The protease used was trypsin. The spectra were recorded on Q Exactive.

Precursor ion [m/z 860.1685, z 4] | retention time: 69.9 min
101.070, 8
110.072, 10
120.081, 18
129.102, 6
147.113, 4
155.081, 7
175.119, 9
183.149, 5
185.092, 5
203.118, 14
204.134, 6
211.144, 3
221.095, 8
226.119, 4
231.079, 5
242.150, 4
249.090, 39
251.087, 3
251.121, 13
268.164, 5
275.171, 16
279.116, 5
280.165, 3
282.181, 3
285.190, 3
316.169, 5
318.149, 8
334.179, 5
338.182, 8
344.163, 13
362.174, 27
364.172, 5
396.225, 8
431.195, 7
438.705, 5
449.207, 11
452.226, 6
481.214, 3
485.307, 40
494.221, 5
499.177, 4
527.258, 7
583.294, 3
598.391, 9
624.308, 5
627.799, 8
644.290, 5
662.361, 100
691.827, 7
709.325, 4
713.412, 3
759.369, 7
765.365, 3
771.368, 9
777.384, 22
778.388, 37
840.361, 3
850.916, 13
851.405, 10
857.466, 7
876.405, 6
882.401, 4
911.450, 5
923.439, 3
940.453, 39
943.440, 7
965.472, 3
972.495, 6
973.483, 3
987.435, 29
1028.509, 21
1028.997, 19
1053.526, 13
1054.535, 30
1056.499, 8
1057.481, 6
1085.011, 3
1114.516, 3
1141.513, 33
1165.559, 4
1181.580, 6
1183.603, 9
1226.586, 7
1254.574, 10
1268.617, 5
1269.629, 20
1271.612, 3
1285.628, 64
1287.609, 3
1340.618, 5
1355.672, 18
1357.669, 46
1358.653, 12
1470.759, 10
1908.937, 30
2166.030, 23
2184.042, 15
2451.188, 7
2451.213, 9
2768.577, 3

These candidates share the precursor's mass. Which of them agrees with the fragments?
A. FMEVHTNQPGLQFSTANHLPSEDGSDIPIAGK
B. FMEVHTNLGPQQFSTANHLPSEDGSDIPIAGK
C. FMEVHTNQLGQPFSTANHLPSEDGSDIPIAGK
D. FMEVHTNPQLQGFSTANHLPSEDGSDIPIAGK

A = FMEVHTNQPGLQFSTANHLPSEDGSDIPIAGK. For the b and y ions, the match counts are 23 for A, 20 for B, 19 for C and 16 for D.

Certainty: 99%
Explained peaks:
mz,ion
101.07,immonium Q
110.07,immonium H
120.08,immonium F
129.10,y1-H2O
147.11,y1
204.13,y2
242.15,internal IAG
251.12,a2
268.16,internal PGL
275.17,y3
279.12,b2
282.18,internal PIA
396.23,internal QPGL
481.21,internal HTNQ
485.31,y5
494.22,b8(2+)
598.39,y6
627.80,b11(2+)
644.29,b5
691.83,b12(2+)
713.41,y7
765.37,b13(2+)
857.47,y9
911.45,y18(2+)
943.44,b17-NH3(2+)
972.50,y10
987.44,b8
1028.51,y20(2+)
1141.51,b10
1254.57,b11
1268.62,y13-NH3
1285.63,y13
1908.94,y19
2166.03,y21-H2O
2184.04,y21
2451.21,y24
Likely interfering peptide: M[Oxidation]TISSQLYDPLNYR (2+), giving y1 175.12, b2 249.09, y2 338.18, b3 362.17, b4 449.21, y3 452.23, y5 662.36, b7 777.38, y7 940.45